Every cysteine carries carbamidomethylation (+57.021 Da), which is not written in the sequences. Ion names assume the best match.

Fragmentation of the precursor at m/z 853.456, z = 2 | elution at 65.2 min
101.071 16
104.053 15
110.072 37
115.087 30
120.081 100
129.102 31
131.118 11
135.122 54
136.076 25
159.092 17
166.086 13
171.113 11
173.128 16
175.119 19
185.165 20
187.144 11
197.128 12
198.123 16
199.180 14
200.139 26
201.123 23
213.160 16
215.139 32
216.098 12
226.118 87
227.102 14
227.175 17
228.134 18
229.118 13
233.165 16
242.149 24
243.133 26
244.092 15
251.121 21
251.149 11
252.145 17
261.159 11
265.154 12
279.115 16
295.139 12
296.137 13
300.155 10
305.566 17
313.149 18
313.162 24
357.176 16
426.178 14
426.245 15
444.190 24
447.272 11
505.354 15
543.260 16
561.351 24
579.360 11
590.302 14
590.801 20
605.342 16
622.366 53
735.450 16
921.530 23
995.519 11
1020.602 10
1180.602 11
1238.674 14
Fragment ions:
y2 +HR(+0.98): 313.16
y3 +L: 426.25
y5 +PV: 622.37
y6 +L: 735.45
y7 +W: 921.53
y8 +V: 1020.60
y10 +SM: 1238.67
b2 +LE: 243.13
y2-NH3: 296.14
y5-NH3: 605.34
a2: 215.14
internal PQS-H2O: 295.14
internal PQS: 313.15
internal PQSM: 444.19
internal PVLH: 447.27
internal PQSMV: 543.26
Imm-Q: 101.07
Imm-M: 104.05
Imm-H: 110.07
Imm-W: 159.09
Leading candidate: LEPQSMVWLPVLHR(+0.98) (moderate, 75%); or another sequence or form (very low, 25%)

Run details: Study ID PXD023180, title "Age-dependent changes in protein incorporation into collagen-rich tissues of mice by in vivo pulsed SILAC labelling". The sample material stems from Mus musculus. Bone/cartilage: DTT/IAA, 4 M GuHCl, trypsin; plasma and cryomilled skin: urea/SDS extraction, methanol/chloroform precipitation, trypsin; C18 SPE. Nano-LC (50 cm EASY-Spray, 60 min gradient) on Orbitrap Fusion Lumos or Q Exactive HF. Sample details: treatment: pulsed SILAC heavy lysine diet. The proteins underwent trypsin digestion. Fragmented by HCD.